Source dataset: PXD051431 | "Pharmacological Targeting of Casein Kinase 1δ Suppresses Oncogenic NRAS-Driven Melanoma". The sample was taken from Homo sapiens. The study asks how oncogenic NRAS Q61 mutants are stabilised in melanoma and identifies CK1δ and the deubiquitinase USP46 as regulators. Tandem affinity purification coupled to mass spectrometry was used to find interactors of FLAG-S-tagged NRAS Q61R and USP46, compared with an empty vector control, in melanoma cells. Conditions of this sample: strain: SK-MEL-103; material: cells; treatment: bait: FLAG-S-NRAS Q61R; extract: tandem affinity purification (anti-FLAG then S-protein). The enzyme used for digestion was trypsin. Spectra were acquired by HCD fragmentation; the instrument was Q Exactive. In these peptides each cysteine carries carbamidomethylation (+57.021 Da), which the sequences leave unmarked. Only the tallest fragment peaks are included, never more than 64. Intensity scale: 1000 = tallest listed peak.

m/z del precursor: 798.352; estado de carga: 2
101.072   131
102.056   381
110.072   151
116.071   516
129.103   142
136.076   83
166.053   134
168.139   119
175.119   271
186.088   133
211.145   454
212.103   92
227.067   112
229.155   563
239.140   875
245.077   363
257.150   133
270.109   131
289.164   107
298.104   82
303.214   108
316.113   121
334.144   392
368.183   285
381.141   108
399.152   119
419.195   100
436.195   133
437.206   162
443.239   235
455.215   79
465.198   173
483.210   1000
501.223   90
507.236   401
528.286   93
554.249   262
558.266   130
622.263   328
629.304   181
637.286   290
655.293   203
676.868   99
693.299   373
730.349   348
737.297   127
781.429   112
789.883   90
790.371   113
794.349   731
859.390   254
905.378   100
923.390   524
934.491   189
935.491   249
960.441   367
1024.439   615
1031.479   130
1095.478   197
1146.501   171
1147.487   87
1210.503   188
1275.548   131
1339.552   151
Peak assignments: b4-18 483.210; b2-18 239.140; y7 794.349; y9 1024.439; a2 229.155; y8 923.390; a1 116.071; y4 507.236; E immonium 102.056; y6 693.299; y9-64 960.441; int ED 245.077; y7-64 730.349; y5 622.263; b3-18 368.183; y1 175.119; b5-18 554.249; y8-64 859.390; y4-64 443.239; b6-18 655.293; y10 1095.478; y11 1210.503; y6-64 629.304; y11-64 1146.501; y12 1339.552; y3 436.195; b2 257.150; y12-64 1275.548; y10-64 1031.479; y5-64 558.266; int EDA 316.113; int ED-18 227.067; y2 289.164; y8-18 905.378; b4 501.223; int EDA-18 298.104
Best match: E(+14.02)LEDATETADAM(+15.99)NR [90%]
Modified residues: methylation on E1 and oxidation on M12
Share of listed intensity explained: 72%
Bonds covered: 12 of 13
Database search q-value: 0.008
Observed mass: 1594.689 Da
Order not fixed by the main ion series: E1-L2